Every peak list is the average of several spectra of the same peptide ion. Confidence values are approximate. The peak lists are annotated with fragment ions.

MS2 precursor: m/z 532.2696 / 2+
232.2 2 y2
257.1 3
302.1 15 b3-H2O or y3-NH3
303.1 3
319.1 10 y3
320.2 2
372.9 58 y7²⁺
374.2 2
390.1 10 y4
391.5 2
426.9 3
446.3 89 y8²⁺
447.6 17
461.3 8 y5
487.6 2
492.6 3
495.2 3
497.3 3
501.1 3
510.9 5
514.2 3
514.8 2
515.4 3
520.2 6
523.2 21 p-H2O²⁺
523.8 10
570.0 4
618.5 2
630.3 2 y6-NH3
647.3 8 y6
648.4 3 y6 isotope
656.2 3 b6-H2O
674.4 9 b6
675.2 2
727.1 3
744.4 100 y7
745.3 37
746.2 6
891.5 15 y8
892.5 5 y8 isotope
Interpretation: ATFPWAASGR [0.99]
Modifications: none
Monoisotopic mass: 1062.5247 Da
Bond coverage: 7 of 9
From protein: Dihydrolipoyl dehydrogenase (lpdA, P0A9P0)
Protein positions: 377-386
Species: Escherichia coli
Order taken from the database: A1-T2, G9-R10

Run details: Derived from Escherichia coli. Acquired with CID fragmentation. Expect fragment mass errors of up to 0.5 m/z.